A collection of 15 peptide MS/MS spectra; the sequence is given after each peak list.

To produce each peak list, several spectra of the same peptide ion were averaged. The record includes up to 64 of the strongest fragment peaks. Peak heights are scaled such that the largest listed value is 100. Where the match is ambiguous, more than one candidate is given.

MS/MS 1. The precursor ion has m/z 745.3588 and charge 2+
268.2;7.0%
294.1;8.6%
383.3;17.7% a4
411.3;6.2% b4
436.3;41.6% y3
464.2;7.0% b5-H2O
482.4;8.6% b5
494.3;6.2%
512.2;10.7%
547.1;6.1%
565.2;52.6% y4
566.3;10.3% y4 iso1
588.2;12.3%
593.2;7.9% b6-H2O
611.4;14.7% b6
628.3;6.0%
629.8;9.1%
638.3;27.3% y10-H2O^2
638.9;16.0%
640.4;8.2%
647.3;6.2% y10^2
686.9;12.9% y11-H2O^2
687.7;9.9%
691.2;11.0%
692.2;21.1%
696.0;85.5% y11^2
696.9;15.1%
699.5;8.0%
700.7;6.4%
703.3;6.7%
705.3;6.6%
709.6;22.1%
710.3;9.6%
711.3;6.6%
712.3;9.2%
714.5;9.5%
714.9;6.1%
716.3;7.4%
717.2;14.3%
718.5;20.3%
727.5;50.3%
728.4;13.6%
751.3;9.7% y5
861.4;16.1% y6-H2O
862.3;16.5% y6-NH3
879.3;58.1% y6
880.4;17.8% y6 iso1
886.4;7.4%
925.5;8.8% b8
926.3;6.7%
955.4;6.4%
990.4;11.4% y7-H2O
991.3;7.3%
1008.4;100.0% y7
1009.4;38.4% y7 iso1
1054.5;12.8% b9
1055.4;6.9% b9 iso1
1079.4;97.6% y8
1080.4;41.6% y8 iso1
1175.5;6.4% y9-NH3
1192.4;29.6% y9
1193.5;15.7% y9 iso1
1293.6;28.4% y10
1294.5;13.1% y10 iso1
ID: VPTLAEQWEC(cam)TR [99%]
Monoisotopic mass: 1488.7031 Da | Protein's organism: Schizosaccharomyces pombe | Order not shown by the fragments: C10-R12

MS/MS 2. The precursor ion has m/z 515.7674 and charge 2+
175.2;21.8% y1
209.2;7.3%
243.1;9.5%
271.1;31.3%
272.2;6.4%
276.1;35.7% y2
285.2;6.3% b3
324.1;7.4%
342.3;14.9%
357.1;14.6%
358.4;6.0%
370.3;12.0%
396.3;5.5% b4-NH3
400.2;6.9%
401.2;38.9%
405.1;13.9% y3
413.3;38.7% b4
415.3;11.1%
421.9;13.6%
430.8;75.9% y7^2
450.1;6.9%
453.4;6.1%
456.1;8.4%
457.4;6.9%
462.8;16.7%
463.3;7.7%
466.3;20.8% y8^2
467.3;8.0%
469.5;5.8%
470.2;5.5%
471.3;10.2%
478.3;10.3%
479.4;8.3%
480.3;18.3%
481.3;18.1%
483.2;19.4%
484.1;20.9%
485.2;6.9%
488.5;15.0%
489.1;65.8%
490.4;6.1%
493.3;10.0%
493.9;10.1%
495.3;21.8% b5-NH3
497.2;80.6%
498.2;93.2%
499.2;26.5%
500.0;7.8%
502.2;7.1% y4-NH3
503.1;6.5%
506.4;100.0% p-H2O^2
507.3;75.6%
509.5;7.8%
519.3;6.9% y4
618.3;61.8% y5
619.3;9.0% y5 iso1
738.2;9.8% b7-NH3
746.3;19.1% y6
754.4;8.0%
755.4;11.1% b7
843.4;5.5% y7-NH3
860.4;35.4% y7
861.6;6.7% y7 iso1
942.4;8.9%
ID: VANQVNETR [99%]
Monoisotopic mass: 1029.5203 Da | Protein's organism: Schizosaccharomyces pombe | Order not shown by the fragments: none

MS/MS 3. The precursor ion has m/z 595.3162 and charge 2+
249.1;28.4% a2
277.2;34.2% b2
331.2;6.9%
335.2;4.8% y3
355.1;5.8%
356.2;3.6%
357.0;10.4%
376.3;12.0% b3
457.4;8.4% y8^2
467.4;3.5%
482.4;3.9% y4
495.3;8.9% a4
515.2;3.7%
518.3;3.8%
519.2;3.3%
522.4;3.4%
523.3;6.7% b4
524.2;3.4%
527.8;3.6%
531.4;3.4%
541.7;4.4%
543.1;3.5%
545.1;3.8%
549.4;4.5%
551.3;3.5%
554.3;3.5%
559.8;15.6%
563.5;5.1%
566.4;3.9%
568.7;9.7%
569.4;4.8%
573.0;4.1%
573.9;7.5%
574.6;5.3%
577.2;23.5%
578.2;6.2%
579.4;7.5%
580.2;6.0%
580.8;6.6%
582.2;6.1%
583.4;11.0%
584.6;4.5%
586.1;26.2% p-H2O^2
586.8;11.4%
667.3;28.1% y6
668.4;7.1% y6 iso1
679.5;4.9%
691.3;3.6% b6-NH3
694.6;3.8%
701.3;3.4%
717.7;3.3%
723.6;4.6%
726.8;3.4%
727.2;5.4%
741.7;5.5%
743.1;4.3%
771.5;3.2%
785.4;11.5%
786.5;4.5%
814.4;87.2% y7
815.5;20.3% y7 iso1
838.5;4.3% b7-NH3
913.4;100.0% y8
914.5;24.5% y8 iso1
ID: YLVFANFSTK [99%]
Monoisotopic mass: 1188.6179 Da | Protein's organism: Schizosaccharomyces pombe | Order not shown by the fragments: Y1-L2, A5-N6, S8-K10

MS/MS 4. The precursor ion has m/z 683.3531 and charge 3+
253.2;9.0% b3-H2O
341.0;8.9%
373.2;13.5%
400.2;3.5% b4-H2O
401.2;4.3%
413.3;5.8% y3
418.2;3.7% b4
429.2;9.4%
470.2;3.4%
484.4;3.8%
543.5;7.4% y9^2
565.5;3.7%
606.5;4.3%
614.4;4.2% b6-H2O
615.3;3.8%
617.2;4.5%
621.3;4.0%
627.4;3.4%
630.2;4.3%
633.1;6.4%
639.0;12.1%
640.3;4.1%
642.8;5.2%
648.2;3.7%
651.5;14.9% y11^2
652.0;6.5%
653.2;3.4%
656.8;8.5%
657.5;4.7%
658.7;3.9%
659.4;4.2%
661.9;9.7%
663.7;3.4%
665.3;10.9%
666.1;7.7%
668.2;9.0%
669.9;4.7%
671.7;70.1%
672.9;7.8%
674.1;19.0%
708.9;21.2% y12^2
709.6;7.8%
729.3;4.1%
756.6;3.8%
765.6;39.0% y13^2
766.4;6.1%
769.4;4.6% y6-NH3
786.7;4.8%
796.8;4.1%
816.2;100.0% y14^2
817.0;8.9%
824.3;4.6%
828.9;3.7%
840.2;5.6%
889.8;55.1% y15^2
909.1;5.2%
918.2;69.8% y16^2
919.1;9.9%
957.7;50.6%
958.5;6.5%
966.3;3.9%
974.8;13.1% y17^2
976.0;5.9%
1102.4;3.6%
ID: VNGFTLDTDIGEFILTHR [99%]
Monoisotopic mass: 2047.0375 Da | Protein's organism: Schizosaccharomyces pombe | Order not shown by the fragments: T8-D9, I10-L15, T16-R18

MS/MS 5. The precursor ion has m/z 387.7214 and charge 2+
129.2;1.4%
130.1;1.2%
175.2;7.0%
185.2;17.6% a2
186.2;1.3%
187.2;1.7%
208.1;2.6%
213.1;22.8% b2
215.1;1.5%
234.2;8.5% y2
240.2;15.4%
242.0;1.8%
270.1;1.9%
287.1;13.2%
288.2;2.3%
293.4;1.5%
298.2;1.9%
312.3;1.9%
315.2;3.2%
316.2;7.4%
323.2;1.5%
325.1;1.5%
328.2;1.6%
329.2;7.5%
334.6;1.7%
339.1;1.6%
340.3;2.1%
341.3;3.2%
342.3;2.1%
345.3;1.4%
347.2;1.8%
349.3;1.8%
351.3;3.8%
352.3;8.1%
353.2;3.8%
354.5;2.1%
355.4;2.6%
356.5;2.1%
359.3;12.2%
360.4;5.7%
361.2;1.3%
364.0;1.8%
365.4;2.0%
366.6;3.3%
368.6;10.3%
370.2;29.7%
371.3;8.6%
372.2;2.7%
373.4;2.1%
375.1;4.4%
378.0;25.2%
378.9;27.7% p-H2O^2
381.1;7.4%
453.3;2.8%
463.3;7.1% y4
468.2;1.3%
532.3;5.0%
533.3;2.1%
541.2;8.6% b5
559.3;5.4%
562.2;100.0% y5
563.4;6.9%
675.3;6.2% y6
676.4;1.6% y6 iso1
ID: VLVNDSK [98%]
Monoisotopic mass: 773.4283 Da | Protein's organism: Schizosaccharomyces pombe | Order not shown by the fragments: N4-D5, S6-K7

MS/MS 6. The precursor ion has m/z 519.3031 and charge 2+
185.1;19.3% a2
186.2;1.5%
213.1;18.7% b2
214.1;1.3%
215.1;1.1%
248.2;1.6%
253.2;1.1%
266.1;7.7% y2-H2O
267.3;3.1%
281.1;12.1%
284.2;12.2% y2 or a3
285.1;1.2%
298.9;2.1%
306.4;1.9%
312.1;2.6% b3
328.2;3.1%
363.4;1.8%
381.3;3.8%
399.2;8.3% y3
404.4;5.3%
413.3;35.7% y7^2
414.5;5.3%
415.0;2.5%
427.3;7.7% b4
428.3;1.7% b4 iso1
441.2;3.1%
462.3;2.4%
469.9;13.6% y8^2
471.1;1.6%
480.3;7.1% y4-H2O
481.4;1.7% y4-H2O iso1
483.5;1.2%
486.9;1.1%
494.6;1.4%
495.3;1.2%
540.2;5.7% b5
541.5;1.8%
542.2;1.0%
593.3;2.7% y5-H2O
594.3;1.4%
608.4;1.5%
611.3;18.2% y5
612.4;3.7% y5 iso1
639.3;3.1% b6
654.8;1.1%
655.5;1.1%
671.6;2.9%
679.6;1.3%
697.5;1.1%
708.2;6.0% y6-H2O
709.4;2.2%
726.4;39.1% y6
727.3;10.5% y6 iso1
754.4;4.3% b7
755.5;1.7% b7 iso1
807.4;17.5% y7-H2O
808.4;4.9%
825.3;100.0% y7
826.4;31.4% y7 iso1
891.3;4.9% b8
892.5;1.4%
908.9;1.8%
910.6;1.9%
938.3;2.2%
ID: VIVDIVDHK [99%]
Monoisotopic mass: 1036.5917 Da | Protein's organism: Schizosaccharomyces pombe | Order not shown by the fragments: none

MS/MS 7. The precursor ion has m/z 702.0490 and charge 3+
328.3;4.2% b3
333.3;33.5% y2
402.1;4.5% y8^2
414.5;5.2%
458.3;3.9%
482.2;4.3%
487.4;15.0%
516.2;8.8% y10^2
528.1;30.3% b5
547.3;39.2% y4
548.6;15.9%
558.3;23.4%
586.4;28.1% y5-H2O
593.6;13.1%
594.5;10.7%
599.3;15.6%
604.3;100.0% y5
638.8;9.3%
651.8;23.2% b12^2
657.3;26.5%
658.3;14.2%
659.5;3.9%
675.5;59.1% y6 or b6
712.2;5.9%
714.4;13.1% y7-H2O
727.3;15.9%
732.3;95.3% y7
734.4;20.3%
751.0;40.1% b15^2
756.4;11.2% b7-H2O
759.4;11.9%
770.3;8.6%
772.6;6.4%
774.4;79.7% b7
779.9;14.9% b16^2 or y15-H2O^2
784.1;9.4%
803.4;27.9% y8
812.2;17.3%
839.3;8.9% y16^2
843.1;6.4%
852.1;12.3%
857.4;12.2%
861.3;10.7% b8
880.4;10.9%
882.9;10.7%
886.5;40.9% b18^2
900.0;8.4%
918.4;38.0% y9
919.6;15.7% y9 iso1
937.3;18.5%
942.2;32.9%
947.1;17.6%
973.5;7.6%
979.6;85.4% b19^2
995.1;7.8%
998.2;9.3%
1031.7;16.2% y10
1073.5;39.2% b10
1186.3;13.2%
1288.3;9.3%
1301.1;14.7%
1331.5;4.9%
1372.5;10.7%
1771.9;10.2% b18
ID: VLDVTFVSVLLDAGAGDVWK [99%]
Monoisotopic mass: 2103.1252 Da | Protein's organism: Schizosaccharomyces pombe | Order not shown by the fragments: V1-D3, F6-V7, V9-L10, G14-A15, D17-V18

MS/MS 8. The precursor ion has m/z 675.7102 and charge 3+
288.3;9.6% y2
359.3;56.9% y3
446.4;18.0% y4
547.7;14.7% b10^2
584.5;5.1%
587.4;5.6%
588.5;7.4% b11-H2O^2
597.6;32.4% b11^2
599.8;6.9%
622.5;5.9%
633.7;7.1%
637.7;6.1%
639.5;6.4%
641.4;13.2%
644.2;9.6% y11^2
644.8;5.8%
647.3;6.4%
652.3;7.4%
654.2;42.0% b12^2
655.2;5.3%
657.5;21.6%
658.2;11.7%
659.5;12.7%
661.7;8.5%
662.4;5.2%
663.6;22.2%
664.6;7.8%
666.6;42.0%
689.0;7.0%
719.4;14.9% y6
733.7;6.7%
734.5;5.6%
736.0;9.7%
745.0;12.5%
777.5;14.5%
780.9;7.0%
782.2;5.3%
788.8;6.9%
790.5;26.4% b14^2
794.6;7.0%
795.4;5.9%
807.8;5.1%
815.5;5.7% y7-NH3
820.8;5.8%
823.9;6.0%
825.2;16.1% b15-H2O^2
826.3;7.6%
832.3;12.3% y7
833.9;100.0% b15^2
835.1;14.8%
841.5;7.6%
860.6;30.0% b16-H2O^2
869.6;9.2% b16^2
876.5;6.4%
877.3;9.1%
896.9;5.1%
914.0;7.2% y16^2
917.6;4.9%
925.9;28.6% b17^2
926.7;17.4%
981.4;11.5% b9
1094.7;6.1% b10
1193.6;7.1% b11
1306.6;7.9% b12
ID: VVQNSNPEILVLC(cam)ISALR [99%]
Monoisotopic mass: 2024.1088 Da | Protein's organism: Schizosaccharomyces pombe | Order not shown by the fragments: Q3-P7, E8-I9, C13-I14

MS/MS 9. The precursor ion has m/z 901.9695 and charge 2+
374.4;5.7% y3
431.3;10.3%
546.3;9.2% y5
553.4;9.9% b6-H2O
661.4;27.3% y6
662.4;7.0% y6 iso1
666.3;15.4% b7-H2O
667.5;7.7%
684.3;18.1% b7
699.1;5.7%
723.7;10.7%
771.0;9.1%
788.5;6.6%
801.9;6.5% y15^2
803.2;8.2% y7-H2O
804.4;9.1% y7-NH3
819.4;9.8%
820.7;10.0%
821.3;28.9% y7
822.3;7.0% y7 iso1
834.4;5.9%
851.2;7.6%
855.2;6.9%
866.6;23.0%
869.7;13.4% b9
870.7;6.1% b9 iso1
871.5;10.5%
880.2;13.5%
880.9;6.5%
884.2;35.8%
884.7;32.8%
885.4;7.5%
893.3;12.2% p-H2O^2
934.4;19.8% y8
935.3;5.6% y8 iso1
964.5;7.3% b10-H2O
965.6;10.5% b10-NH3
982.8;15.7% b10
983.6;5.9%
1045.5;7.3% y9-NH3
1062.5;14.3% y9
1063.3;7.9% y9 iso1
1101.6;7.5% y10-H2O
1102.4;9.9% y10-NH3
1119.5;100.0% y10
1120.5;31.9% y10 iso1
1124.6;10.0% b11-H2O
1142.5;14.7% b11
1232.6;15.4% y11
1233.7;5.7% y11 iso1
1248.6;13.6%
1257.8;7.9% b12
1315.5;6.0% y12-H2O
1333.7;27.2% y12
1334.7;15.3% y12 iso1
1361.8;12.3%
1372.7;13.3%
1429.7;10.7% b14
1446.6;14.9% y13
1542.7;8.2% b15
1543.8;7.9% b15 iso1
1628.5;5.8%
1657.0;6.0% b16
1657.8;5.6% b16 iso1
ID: VTGVITLGQLC(cam)DGDLNK [99%]
Monoisotopic mass: 1801.9244 Da | Protein's organism: Schizosaccharomyces pombe | Order not shown by the fragments: V1-T2, G3-V4, G13-D14

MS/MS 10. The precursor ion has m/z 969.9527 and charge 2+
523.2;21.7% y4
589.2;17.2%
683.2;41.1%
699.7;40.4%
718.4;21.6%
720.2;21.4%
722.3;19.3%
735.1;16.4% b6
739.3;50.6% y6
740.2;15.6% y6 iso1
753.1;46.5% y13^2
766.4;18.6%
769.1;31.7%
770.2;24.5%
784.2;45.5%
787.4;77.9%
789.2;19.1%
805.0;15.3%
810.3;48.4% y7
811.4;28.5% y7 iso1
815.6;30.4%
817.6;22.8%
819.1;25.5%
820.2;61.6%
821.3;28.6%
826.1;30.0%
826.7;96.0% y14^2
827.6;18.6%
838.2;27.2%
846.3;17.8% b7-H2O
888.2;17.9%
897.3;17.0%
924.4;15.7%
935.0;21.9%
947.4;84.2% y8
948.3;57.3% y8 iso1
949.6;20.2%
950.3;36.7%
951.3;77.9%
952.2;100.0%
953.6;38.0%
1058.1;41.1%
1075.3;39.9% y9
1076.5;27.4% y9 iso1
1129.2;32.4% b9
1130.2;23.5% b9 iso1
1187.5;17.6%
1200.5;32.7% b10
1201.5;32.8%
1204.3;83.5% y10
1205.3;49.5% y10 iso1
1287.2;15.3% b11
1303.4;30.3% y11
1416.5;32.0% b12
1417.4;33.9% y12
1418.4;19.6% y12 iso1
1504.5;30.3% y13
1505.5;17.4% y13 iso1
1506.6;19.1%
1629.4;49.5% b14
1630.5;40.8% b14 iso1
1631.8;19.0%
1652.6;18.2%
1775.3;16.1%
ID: TWFSNVEQHASENVYK [99%]
Monoisotopic mass: 1937.8908 Da | Protein's organism: Schizosaccharomyces pombe | Order not shown by the fragments: T1-W2, N13-V14, Y15-K16

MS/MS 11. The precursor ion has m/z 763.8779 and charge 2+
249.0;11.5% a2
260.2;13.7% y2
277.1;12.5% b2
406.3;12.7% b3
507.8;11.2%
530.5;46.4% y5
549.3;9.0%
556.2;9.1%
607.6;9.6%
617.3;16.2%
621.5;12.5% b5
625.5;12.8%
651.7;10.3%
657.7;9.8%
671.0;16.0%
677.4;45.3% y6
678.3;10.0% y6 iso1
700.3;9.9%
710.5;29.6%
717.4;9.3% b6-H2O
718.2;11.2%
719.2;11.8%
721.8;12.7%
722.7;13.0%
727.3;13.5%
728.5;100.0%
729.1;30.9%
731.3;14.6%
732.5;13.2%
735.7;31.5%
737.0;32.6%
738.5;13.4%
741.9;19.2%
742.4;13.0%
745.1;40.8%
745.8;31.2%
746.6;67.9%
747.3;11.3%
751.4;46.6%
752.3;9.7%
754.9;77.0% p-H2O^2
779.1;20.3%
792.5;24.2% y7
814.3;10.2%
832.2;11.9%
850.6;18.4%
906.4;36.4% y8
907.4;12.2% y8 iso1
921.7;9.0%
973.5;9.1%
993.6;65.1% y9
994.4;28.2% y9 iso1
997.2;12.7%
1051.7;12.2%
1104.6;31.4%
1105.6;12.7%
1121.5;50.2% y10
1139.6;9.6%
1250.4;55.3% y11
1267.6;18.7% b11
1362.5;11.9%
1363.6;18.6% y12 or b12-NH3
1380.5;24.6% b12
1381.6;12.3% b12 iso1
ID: YLEQSNDFGNVLK [99%]
Monoisotopic mass: 1525.7413 Da | Protein's organism: Schizosaccharomyces pombe | Order not shown by the fragments: Y1-L2, G9-V11

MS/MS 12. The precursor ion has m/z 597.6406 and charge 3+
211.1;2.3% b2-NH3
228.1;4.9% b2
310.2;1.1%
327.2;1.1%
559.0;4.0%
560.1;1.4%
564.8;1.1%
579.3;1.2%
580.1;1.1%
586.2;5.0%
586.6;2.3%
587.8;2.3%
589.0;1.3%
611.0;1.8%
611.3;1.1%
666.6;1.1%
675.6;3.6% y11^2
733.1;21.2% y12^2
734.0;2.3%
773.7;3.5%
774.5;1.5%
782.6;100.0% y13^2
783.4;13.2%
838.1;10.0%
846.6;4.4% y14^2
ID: VQVDETFANNHLIYK [99%]
Monoisotopic mass: 1789.8999 Da | Protein's organism: Schizosaccharomyces pombe | Order not shown by the fragments: E5-K15

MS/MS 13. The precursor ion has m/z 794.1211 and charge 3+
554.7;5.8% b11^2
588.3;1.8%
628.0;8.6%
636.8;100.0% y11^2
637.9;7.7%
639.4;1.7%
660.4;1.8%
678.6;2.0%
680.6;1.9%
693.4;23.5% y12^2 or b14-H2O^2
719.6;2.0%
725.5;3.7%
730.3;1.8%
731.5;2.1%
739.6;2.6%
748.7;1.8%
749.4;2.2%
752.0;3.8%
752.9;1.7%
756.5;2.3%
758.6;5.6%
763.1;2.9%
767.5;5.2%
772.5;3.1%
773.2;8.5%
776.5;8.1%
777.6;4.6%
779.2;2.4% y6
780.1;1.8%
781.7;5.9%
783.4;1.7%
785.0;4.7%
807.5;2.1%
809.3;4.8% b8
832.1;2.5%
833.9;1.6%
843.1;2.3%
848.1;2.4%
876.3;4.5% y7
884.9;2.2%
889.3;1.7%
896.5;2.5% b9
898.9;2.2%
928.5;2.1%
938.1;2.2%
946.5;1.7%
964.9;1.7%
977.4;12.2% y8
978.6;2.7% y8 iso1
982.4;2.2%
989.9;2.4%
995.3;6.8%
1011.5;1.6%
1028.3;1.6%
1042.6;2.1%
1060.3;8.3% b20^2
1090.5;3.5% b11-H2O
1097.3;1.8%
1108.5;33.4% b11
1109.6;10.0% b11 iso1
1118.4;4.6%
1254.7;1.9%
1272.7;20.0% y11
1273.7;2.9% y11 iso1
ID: VAPVSELISVIPPTTPQIYISR [90%]
Monoisotopic mass: 2379.3413 Da | Protein's organism: Schizosaccharomyces pombe | Order not shown by the fragments: V1-I8, V10-I11, P12-T14, Q17-I20, S21-R22

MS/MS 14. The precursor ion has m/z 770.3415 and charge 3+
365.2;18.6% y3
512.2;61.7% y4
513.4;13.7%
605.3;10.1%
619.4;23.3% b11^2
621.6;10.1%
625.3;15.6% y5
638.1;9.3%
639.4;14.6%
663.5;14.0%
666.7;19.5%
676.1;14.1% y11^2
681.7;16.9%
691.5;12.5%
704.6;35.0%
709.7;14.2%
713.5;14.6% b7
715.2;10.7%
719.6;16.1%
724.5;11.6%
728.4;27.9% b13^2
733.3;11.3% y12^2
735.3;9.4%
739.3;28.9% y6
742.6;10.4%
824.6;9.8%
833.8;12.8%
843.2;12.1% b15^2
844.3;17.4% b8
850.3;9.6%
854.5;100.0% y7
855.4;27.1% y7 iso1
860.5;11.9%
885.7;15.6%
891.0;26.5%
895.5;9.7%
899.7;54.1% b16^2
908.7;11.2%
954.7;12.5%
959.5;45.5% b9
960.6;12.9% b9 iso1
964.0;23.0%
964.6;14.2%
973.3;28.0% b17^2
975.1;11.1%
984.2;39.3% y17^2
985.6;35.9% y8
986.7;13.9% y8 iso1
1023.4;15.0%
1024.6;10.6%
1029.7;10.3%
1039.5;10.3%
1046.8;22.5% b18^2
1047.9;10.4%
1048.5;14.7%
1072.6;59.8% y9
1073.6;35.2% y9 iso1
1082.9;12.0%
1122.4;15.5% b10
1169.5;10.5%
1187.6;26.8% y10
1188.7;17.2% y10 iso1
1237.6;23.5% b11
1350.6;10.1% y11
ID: VDKPDGTMDYDSMDNIFFAK [99%]
Monoisotopic mass: 2308.0028 Da | Protein's organism: Schizosaccharomyces pombe | Order not shown by the fragments: V1-K3, P4-T7, A19-K20

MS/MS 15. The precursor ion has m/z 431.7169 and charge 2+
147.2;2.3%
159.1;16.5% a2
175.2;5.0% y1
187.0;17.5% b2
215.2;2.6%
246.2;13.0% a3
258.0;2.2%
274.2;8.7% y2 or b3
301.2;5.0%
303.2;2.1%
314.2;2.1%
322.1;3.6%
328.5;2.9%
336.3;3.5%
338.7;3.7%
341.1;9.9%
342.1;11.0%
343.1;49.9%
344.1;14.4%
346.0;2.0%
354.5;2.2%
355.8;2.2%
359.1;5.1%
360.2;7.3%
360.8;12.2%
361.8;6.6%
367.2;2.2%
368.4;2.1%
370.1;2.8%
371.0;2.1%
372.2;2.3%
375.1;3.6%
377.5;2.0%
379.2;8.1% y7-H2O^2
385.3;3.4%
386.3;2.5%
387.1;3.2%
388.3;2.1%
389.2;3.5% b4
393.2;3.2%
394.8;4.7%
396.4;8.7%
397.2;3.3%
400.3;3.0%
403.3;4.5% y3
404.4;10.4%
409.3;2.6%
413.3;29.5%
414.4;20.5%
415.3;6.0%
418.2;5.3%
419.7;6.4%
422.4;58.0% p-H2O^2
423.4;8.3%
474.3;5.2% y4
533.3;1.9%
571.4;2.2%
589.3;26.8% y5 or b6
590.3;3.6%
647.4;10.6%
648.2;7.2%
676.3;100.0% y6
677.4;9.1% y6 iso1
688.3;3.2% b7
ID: SVSDAEVR [99%]
Monoisotopic mass: 861.4192 Da | Protein's organism: Schizosaccharomyces pombe | Order not shown by the fragments: S1-V2, S3-D4, E6-V7

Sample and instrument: The sample comes from Schizosaccharomyces pombe. Precursors were fragmented using CID. Expect fragment mass errors of up to 0.5 m/z.